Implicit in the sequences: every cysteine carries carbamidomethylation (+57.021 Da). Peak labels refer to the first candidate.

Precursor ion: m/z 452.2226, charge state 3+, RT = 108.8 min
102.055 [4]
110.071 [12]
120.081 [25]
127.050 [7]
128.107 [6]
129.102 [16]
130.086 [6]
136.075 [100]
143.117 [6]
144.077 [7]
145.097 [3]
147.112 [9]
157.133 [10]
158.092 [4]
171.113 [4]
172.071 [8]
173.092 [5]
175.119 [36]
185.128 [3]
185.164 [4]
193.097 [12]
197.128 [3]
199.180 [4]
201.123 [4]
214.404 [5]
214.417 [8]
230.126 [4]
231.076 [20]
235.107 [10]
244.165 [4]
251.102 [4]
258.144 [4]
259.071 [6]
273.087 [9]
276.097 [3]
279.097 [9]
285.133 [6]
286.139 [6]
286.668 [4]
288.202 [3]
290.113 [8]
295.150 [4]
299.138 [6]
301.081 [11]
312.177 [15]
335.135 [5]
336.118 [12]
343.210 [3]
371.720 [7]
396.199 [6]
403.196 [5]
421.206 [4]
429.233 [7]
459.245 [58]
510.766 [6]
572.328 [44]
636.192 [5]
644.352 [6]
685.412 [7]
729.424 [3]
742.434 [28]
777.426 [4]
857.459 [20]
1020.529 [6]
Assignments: y1 +R = 175.119 | y2 +H = 312.177 | y3 +F = 459.245 | y3++ = 230.126 | y4 +I = 572.328 | y4++ = 286.668 | y5 +L = 685.412 | y5++ = 343.210 | y6 +G = 742.434 | y6++ = 371.720 | y7 +D = 857.459 | y7++ = 429.233 | y8 +Y = 1020.529 | y8++ = 510.766 | b2 +NG = 172.071 | b3 +Y = 335.135 | y1-NH3 = 158.092 | y2-NH3 = 295.150 | a2 = 144.077 | int. GL-CO = 143.117 | int. GL = 171.113 | int. YD-CO = 251.102 | int. YD = 279.097 | int. FH = 285.133 | int. DGL = 286.139 | int. YDG = 336.118 | Imm-H = 110.071 | Imm-F = 120.081 | Imm-Y = 136.075
Candidate sequences:
* NGYYDGLIFHR (98%)
PTMs: none | Bonds covered: 9 of 10

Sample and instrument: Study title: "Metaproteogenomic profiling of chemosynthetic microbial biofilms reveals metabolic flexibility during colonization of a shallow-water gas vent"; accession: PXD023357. Sample details: organism: microbial mat metagenome (Epsilon- and Gammaproteobacteria); material: filamentous microbial biofilm; setting: shallow-water marine gas vent, about 3 m depth; extract: total protein, Laemmli buffer and urea, in-gel trypsin digest; method: label-free nanoLC-MS/MS, C18, Q Exactive HF, data-dependent acquisition. Digestion enzyme: trypsin.